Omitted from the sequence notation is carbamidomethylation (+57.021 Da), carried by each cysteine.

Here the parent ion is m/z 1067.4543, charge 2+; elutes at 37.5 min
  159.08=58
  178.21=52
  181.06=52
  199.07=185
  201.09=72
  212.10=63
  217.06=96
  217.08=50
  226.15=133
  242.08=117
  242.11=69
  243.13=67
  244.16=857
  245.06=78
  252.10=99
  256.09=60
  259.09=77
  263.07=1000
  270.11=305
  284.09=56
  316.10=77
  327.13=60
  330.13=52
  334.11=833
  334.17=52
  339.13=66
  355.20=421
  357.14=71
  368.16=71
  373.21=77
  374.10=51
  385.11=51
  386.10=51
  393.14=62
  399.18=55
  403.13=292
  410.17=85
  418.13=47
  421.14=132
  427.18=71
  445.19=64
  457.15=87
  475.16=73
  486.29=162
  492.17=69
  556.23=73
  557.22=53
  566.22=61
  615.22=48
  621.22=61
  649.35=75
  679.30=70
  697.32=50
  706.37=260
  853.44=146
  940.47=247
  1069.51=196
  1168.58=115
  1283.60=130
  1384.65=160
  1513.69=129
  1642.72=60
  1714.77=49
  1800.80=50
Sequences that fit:
1. M[+15.9949]DASAEETDVESFGYLEPK (prob. 99%)
Chemical formula: C91H136N20O37S
Monoisotopic mass: 2132.9096 Da
Precursor error: -7.3 ppm
Matched intensity: 80%
Backbone bonds with an ion: 16 of 18
From protein: Catalase-peroxidase (katG, A5FD11)
Organism: Flavobacterium johnsoniae
Observed mass: 2132.894 Da
Fragment annotation:
y2 244.16
y3 373.21
y4 486.29
y5 649.35
y6 706.37
y7 853.44
y8 940.47
y9 1069.51
y10 1168.58
y11 1283.60
y12 1384.65
y13 1513.69
y16 1800.80
b2 263.07
b3 334.11
b4 421.14
b5 492.17
b6 621.22
y2-H2O 226.15
y3-H2O 355.20
b2-CH4SO 199.07
b2-H2O 245.06
b3-CH4SO 270.11
b3-H2O 316.10
b4-CH4SO 357.14
b4-H2O 403.13
b6-CH4SO 557.22
a4 393.14
internal-AS 159.08
internal-AE 201.09
internal-TD 217.08
internal-LE 243.13
internal-EE 259.09
internal-AEE 330.13
internal-GYL 334.17
internal-FGY 368.16
internal-ETDV 445.19
internal-EETD 475.16

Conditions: Sample from Flavobacterium johnsoniae UW101. Conditions of this sample: strain: UW101; material: soluble fraction; extract: SDS-PAGE gel bands, trypsin digest. Cleavage enzyme: trypsin. Run on Orbitrap Fusion Lumos.